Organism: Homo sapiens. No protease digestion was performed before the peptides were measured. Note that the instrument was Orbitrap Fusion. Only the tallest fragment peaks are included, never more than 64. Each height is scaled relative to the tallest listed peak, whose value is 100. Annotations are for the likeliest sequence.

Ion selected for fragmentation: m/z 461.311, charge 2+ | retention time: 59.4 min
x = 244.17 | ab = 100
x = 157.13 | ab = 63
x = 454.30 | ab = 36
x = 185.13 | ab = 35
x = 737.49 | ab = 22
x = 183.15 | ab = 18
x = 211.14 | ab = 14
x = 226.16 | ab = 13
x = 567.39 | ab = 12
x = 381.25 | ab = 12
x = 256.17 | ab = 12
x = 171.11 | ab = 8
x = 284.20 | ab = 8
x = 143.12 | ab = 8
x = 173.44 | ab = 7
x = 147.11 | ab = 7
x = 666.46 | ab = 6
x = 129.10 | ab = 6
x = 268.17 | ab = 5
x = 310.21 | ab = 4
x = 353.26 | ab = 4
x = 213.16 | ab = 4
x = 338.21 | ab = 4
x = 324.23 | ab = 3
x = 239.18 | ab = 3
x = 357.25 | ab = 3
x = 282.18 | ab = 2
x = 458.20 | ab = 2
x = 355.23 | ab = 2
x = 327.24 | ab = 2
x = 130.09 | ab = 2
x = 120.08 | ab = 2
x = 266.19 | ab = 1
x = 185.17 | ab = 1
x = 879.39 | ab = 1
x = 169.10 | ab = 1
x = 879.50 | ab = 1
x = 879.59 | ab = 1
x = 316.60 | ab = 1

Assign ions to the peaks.
y1 = 147.11, y2 = 244.17, y3 = 357.25, y4 = 454.30, y5 = 567.39, y5++ = 284.20, y7 = 737.49, b2 = 185.13, b4 = 355.23, y1-H2O = 129.10, y1-NH3 = 130.09, y2-H2O = 226.16, a2 = 157.13, a4 = 327.24, int. LG-CO = 143.12, int. LG = 171.11, int. LP-CO = 183.15, int. LP = 211.14, int. GLP = 268.17, int. LPI = 324.23, int. LGLP = 381.25

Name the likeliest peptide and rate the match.
IALGLPIPK (confidence 0.99)

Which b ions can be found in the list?
b2 and b4.

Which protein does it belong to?
GPI ethanolamine phosphate transferase 2, catalytic subunit (PIGG, Q5H8A4), residues 320 to 328.